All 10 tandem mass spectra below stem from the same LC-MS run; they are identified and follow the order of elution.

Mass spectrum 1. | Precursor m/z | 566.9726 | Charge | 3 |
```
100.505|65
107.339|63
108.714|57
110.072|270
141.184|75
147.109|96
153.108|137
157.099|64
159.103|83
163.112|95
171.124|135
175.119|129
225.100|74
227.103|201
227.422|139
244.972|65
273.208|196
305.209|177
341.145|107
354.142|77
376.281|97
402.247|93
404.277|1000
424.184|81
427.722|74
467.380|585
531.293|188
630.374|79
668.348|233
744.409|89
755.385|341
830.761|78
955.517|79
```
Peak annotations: y1 +R (175.119) | y3 +VQ (402.247) | y4 +E (531.293) | y5 +H (668.348) | y6 +S (755.385) | y7^2+ +V (427.722) | b1 +(itraq8)-V (404.277) | b3 +PE (630.374) | b4 +N (744.409) | a1 (376.281) | int. SH (225.100) | int. PE (227.103) | int. PEN (341.145) | int. SHE (354.142) | Imm-H (110.072)
Ranking:
1) (itraq8)-VPENTVSHEVQR	confident, 99%
Chemical formula: C65[13C]7H119N22[15N]O24
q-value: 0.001

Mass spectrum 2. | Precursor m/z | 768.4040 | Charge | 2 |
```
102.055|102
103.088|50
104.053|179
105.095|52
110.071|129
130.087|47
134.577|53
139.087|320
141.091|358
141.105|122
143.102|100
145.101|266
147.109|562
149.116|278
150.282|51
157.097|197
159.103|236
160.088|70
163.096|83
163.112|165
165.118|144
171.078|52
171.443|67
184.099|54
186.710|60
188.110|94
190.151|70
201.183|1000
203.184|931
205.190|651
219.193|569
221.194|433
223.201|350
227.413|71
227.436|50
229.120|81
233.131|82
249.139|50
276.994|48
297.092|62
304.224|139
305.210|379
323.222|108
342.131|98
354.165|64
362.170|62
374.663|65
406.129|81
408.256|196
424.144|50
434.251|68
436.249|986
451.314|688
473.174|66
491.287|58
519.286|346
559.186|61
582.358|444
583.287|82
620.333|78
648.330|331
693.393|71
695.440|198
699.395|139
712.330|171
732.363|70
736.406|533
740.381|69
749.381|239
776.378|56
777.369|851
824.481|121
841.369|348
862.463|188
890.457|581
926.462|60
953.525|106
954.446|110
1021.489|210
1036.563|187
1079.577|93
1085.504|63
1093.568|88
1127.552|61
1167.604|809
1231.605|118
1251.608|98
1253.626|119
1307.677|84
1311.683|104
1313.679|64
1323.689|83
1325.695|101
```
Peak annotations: y1 +K(itraq8) (451.314) | y2 +M (582.358) | y3 +I (695.440) | y4 +E (824.481) | y5 +E (953.525) | b1 +(itraq8)-M (436.249) | b2 +M(ox) (583.287) | b3 +E (712.330) | b4 +E (841.369) | b5 +I (954.446) | b6 +M (1085.504) | y6-64 (1036.563) | b2-64 (519.286) | b3-64 (648.330) | b4-64 (777.369) | b5-64 (890.457) | a1 (408.256) | a5 (926.462) | precursor-64^2+ (736.406) | Imm-E (102.055) | Imm-M (104.053) | tag ion (305.210)
Ranking:
1) (itraq8)-MM(ox)EEIMK(itraq8)	confident, 98%
Chemical formula: C51[13C]14H114N14[15N]2O19S3
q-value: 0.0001

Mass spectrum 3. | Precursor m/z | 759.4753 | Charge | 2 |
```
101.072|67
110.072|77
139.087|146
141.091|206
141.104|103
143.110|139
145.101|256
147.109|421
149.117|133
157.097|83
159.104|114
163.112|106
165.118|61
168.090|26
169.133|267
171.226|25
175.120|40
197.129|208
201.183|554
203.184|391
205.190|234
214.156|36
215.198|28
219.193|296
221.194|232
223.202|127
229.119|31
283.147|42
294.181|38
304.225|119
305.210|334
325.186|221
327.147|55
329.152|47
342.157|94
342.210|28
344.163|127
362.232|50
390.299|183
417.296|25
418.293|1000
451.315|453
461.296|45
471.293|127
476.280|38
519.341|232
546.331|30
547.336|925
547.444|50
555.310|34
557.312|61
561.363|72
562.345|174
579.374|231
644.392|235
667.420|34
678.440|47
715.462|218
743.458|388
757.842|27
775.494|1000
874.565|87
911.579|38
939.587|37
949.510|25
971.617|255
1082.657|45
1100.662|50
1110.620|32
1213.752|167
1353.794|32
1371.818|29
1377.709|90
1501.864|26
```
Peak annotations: y1 +K(itraq8) (451.315) | y2 +Q (579.374) | y3 +V (678.440) | y4 +P (775.494) | y5 +V (874.565) | y6 +P (971.617) | y7 +E (1100.662) | b1 +(itraq8)-L (418.293) | b2 +E (547.336) | b3 +P (644.392) | b4 +V (743.458) | b6 +PV (939.587) | y2-18 (561.363) | y2-17 (562.345) | y7-18 (1082.657) | a1 (390.299) | a2 (519.341) | a4 (715.462) | a6 (911.579) | int. PV-28 (169.133) | int. PV (197.129) | int. PVP (294.181) | int. PVQ (325.186) | Imm-Q (101.072) | tag ion (305.210)
Ranking:
1) (itraq8)-LEPVPVQK(itraq8)	confident, 99%
Chemical formula: C56[13C]14H120N16[15N]2O18
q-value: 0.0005

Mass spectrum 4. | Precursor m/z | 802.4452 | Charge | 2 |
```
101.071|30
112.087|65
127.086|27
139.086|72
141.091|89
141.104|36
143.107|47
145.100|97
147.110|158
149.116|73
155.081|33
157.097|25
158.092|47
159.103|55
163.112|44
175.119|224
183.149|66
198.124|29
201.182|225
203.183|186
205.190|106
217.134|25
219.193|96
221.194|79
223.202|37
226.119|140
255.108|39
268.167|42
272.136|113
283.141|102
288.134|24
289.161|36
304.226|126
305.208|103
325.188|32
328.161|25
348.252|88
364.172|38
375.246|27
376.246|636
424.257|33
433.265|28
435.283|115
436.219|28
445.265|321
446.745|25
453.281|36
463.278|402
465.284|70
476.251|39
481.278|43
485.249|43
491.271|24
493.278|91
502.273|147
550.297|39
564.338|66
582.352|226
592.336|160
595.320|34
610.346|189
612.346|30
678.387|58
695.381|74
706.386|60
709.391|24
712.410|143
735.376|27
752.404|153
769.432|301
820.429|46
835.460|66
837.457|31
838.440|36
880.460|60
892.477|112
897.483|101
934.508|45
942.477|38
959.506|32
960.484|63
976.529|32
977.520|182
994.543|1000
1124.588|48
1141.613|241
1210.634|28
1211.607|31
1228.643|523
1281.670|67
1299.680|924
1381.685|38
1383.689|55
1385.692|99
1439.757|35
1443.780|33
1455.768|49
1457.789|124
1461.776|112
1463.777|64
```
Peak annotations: y1 +R (175.119) | y2 +N (289.161) | y5 +GGV (502.273) | y7 +PI (712.410) | y8 +G (769.432) | y9 +Q (897.483) | y10 +P (994.543) | y11 +F (1141.613) | y12 +S (1228.643) | b1 +(itraq8)-A (376.246) | b2 +S (463.278) | b3 +F (610.346) | b5 +PQ (835.460) | b6 +G (892.477) | y1-17 (158.092) | y2-17 (272.136) | y5-17 (485.249) | y7-17 (695.381) | y8-17 (752.404) | y9-17 (880.460) | y10-17 (977.520) | y11-17 (1124.588) | y12-18 (1210.634) | y12-17 (1211.607) | b2-18 (445.265) | b3-18 (592.336) | a1 (348.252) | a2 (435.283) | a3 (582.352) | int. GP-28 (127.086) | int. GP (155.081) | int. GV (157.097) | int. PQ-28 (198.124) | int. PQ (226.119) | int. GPI (268.167) | int. PQG (283.141) | int. GPIG (325.188) | int. GGVN (328.161) | int. PIGGV (424.257) | int. PQGPI (493.278) | int. PQGPIG (550.297) | Imm-Q (101.071) | Imm-R-17 (112.087)
Ranking:
1) (itraq8)-ASFPQGPIGGVNR	confident, 99%
Chemical formula: C64[13C]7H114N21[15N]O20
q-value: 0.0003

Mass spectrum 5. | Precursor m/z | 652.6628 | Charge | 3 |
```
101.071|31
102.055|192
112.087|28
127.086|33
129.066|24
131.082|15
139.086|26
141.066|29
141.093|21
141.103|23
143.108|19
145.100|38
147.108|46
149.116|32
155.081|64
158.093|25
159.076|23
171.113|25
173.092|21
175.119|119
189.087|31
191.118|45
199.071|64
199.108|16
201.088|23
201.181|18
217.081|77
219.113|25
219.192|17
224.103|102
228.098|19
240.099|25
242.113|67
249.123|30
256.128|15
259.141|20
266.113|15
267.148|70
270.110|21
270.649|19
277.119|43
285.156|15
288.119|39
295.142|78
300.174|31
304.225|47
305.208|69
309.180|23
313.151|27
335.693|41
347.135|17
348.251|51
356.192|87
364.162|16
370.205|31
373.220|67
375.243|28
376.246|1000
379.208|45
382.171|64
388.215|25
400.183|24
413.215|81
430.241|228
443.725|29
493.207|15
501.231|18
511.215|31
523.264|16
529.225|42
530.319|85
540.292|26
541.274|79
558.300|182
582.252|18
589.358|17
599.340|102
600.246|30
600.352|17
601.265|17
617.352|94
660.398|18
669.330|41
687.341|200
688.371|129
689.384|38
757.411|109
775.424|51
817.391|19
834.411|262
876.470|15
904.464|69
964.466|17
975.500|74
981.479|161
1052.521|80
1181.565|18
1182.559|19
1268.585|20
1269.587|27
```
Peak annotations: y1 +R (175.119) | y3 +PT (373.220) | y4 +G (430.241) | y5 +Q (558.300) | y6 +E (687.341) | y7 +F (834.411) | y8 +F (981.479) | y9 +A (1052.521) | y10 +E (1181.565) | y11 +S (1268.585) | b1 +(itraq8)-A (376.246) | b3 +PG (530.319) | b4 +S (617.352) | b6 +AS (775.424) | b7 +E (904.464) | b8 +A (975.500) | y1-17 (158.093) | y2-17 (259.141) | y3-17 (356.192) | y4-17 (413.215) | y5-18 (540.292) | y5-17 (541.274) | y5-18^2+ (270.649) | y6-18 (669.330) | y7-17 (817.391) | y8-17 (964.466) | b4-18 (599.340) | b6-18 (757.411) | a1 (348.251) | a4 (589.358) | a7 (876.470) | int. PG-28 (127.086) | int. SA-28 (131.082) | int. SA-18 (141.066) | int. PG (155.081) | int. SA (159.076) | int. PT-28 (171.113) | int. EA-28 (173.092) | int. SE-28 (189.087) | int. AF-28 (191.118) | int. SE-18 (199.071) | int. PT (199.108) | int. EA (201.088) | int. SE (217.081) | int. AF (219.113) | int. PGS-18 (224.103) | int. PGS (242.113) | int. FE-28 (249.123) | int. GPT (256.128) | int. FF-28 (267.148) | int. ASE-18 (270.110) | int. FE (277.119) | int. ASE (288.119) | int. FF (295.142) | int. PGSA (313.151) | int. PGSAS (400.183) | int. PGSASE (529.225) | Imm-Q (101.071) | Imm-E (102.055) | Imm-R-17 (112.087) | y10 iso1 (1182.559) | y11 iso1 (1269.587)
Ranking:
1) (itraq8)-APGSASEAFFEQGPTR	confident, 99%
Chemical formula: C79[13C]7H130N23[15N]O28
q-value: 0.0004

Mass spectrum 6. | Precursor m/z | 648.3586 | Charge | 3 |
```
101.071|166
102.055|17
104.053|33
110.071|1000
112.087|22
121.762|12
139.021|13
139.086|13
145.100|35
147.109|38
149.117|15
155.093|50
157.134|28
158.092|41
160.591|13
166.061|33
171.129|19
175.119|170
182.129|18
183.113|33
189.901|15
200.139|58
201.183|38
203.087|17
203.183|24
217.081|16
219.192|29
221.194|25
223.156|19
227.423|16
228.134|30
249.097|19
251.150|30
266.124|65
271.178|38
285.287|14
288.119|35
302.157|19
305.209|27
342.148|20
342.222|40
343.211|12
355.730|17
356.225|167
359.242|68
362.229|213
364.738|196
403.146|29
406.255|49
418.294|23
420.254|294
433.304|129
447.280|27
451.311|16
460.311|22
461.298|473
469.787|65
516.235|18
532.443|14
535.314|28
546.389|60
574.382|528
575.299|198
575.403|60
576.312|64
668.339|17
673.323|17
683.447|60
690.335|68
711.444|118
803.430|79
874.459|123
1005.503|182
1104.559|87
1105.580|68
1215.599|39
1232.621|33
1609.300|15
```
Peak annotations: y1 +R (175.119) | y3 +AL (359.242) | y6 +DSE (690.335) | y7 +L (803.430) | y8 +A (874.459) | y9 +M (1005.503) | y10 +V (1104.559) | y11 +Q (1232.621) | b1 +(itraq8)-G (362.229) | b2 +V (461.298) | b3 +L (574.382) | b4 +H (711.444) | b4^2+ (356.225) | b5^2+ +Q (420.254) | b6^2+ +V (469.787) | b7^2+ +M (535.314) | y1-17 (158.092) | y2-17 (271.178) | y6-17 (673.323) | y11-17 (1215.599) | a2 (433.304) | a3 (546.389) | a4 (683.447) | int. QV-28 (200.139) | int. SE (217.081) | int. LH-28 (223.156) | int. QV (228.134) | int. LH (251.150) | int. HQ (266.124) | int. SEA (288.119) | int. DSEA (403.146) | Imm-Q (101.071) | Imm-E (102.055) | Imm-M (104.053) | Imm-H (110.071) | Imm-R-17 (112.087) | tag ion (305.209)
Ranking:
1) (itraq8)-GVLHQVMALDSEALR	confident, 99%
Chemical formula: C77[13C]7H143N24[15N]O25S
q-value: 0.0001

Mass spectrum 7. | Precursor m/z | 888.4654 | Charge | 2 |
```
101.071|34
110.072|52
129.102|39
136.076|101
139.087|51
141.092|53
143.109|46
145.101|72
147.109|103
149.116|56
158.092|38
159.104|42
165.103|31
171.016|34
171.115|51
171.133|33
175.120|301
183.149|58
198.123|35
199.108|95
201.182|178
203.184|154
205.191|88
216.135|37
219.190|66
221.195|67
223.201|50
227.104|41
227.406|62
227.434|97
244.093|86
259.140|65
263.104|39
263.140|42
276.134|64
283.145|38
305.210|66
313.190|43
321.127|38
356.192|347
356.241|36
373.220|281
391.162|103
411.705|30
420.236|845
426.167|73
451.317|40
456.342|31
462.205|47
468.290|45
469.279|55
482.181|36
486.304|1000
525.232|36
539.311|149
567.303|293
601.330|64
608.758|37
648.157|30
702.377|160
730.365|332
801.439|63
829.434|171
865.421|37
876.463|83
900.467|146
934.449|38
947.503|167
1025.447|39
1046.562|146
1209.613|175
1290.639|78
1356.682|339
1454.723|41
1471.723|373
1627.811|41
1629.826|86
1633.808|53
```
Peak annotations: y1 +R (175.120) | y3 +PT (373.220) | y4 +L (486.304) | y5 +D (601.330) | y7 +FQ (876.463) | y8 +A (947.503) | y9 +V (1046.562) | y10 +Y (1209.613) | y11 +F (1356.682) | b1 +(itraq8)-D (420.236) | b2 +F (567.303) | b3 +Y (730.365) | b4 +V (829.434) | b5 +A (900.467) | b8 +FQD (1290.639) | y1-17 (158.092) | y2-17 (259.140) | y3-17 (356.192) | y4-18 (468.290) | y4-17 (469.279) | a2 (539.311) | a3 (702.377) | a4 (801.439) | int. PT (199.108) | int. QD (244.093) | int. YV (263.140) | int. FQ (276.134) | int. FQD (391.162) | Imm-Q (101.071) | Imm-Y (136.076) | tag ion (305.210)
Ranking:
1) (itraq8)-DFYVAFQDLPTR	confident, 99%
Chemical formula: C76[13C]7H122N19[15N]O23
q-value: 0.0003

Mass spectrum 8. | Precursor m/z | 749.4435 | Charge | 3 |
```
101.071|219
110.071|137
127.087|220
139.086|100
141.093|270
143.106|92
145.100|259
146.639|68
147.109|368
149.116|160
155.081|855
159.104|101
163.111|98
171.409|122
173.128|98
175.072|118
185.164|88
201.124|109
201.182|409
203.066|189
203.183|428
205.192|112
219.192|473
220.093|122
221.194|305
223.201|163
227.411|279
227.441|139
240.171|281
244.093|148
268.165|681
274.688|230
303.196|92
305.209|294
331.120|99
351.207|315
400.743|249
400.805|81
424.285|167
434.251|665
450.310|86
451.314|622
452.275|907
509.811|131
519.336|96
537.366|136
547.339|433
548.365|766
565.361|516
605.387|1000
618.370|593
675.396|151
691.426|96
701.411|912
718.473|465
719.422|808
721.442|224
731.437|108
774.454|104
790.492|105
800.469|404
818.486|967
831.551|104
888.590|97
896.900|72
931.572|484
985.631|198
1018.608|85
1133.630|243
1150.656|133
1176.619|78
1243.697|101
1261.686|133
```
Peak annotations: y1 +K(itraq8) (451.314) | y2 +P (548.365) | y2^2+ (274.688) | y3 +G (605.387) | y3^2+ (303.196) | y4 +L (718.473) | y5 +L (831.551) | y6 +G (888.590) | y7 +P (985.631) | b1 +(itraq8)-E (434.251) | b2 +L (547.339) | b3 +A (618.370) | b4 +T (719.422) | b5 +V (818.486) | b6 +L (931.572) | b7 +S (1018.608) | b8 +D (1133.630) | b9 +Q (1261.686) | b4-18 (701.411) | b5-18 (800.469) | b9-18 (1243.697) | a2 (519.336) | a4 (691.426) | a5 (790.492) | int. PG-28 (127.087) | int. PG (155.081) | int. TV-28 (173.128) | int. SD-28 (175.072) | int. TV (201.124) | int. SD (203.066) | int. DQ (244.093) | int. PGL (268.165) | Imm-Q (101.071) | tag ion (305.209)
Ranking:
1) (itraq8)-ELATVLSDQPGLLGPK(itraq8)	confident, 99%
Chemical formula: C87[13C]14H172N24[15N]2O30
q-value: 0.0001

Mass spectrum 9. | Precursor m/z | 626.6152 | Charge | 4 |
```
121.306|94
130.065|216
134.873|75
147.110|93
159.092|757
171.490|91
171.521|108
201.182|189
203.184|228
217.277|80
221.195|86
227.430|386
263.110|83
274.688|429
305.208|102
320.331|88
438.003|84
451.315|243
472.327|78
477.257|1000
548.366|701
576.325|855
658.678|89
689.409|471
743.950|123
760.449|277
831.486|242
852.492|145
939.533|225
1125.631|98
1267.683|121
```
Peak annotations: y1 +K(itraq8) (451.315) | y2 +P (548.366) | y2^2+ (274.688) | y11^2+ (743.950) | b2 +(itraq8)-GD (477.257) | b3 +V (576.325) | b4 +L (689.409) | b5 +A (760.449) | b6 +A (831.486) | Imm-W (159.092)
Ranking:
1) (itraq8)-GDVLAAWSGIRPLVTDPK(itraq8)	probable, 90%
Chemical formula: C100[13C]14H187N29[15N]2O31
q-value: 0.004

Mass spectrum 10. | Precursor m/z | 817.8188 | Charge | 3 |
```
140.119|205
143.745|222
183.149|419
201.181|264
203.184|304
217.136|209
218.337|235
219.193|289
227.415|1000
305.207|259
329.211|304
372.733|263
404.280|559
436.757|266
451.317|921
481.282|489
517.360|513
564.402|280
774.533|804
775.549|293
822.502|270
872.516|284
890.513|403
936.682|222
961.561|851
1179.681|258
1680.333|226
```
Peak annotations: y1 +K(itraq8) (451.317) | y2 +L (564.402) | y4 +PI (774.533) | b1 +(itraq8)-V (404.280) | b2 +I (517.360) | b6 (890.513) | b7 +A (961.561) | b9 +FA (1179.681) | b6-18 (872.516)
Ranking:
1) (itraq8)-VISASQAFAAQEGLPILK(itraq8)	probable, 90%
Chemical formula: C98[13C]14H187N27[15N]2O31
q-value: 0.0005

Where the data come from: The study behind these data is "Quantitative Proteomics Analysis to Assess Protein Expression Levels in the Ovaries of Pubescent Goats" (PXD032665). Source organism: Capra hircus. Experimental condition: strain: Anhui white goat; material: ovary; itraq mix: prepubertal and pubertal ovaries. Enzymatic digestion was performed using trypsin. Data were collected on Q Exactive HF.